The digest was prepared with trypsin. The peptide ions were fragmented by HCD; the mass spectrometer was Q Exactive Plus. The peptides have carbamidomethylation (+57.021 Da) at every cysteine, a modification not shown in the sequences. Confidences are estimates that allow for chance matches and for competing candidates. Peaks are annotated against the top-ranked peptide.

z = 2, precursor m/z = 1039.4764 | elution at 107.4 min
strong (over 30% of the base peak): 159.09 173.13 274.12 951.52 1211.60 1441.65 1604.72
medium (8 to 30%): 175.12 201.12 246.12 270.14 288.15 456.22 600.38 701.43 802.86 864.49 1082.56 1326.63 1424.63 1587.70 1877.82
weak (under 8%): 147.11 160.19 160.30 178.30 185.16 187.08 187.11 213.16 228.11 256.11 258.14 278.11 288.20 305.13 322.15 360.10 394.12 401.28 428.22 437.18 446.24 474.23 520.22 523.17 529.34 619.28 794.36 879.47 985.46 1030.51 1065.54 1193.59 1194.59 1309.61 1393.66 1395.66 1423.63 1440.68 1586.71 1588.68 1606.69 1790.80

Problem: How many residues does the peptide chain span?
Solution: Peptide length = 17 residues.

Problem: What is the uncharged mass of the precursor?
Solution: Applying (m/z − 1.00728) × 2 yields 2076.938 Da.

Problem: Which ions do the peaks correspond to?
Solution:
175.12	y(1) +R
288.20	y(2) +I
401.28	y(3) +L
529.34	y(4) +Q
600.38	y(5) +A
701.43	y(6) +T
864.49	y(7) +Y
951.52	y(8) +S
1082.56	y(9) +M
1211.60	y(10) +E
1326.63	y(11) +N(deam)
1441.65	y(12) +D
1604.72	y(13) +Y
802.86	y(13)++
1790.80	y(14) +W
1877.82	y(15) +S
201.12	b(2) +TV
288.15	b(3) +S
474.23	b(4) +W
1065.54	y(9)-NH3
1193.59	y(10)-H2O
1423.63	y(12)-H2O
1424.63	y(12)-NH3
1586.71	y(13)-H2O
1587.70	y(13)-NH3
270.14	b(3)-H2O
456.22	b(4)-H2O
619.28	b(5)-H2O
173.13	a(2)
446.24	a(4)
187.11	internal VS
246.12	internal SW-CO
256.11	internal SW-H2O
274.12	internal SW
360.10	internal DN(deam)E
394.12	internal YDN(deam)
437.18	internal SWY
523.17	internal YDN(deam)E
159.09	Imm-W

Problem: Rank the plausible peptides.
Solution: TVSWYDN(deam)EMSYTAQLIR
Probability: 0.99
Also possible: none

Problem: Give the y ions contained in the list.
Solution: y1, y2, y3, y4, y5, y6, y7, y8, y9, y10, y11, y12, y13, y14 and y15.

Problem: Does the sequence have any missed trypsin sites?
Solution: No missed cleavages.

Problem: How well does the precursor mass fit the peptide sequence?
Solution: Calculated m/z 1039.4804 implies an error of -3.9 ppm.